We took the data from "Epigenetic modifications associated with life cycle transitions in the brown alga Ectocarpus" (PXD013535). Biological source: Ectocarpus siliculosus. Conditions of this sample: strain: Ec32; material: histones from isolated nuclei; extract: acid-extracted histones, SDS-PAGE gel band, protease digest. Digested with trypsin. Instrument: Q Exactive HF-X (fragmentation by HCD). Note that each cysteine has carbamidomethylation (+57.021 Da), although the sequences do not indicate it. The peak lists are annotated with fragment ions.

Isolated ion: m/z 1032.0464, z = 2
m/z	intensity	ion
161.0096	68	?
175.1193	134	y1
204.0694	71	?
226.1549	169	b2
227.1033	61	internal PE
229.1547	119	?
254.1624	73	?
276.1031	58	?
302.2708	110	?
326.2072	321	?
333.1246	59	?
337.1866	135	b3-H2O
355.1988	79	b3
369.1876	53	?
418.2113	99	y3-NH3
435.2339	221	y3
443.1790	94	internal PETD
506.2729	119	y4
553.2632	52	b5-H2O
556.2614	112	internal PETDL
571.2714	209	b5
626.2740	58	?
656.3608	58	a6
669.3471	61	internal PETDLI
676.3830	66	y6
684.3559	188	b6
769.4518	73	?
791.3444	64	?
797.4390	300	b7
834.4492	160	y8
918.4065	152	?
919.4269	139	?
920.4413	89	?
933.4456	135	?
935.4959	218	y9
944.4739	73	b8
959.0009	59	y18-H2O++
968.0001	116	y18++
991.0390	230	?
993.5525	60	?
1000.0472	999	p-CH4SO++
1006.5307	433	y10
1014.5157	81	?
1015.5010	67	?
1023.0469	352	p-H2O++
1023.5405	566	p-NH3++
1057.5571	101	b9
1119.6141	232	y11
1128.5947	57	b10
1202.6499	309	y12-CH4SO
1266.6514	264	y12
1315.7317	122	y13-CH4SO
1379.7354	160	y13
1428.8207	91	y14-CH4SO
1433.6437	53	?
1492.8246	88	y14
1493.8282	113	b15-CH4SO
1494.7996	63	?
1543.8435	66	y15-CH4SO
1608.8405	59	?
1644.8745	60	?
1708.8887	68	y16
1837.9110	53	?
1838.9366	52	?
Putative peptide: KPETDLIM[Oxidation]IATGTGIAPYR
Estimated confidence: very high
Other candidates: n/a
Chemical formula: C91H151N23O29S
Precursor error: +0.7 ppm
Bonds covered: 14 of 18
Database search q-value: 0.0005
Species: Ectocarpus siliculosus
Order not fixed by the main ion series: T4-D5, G12-T13, G14-I15, P17-Y18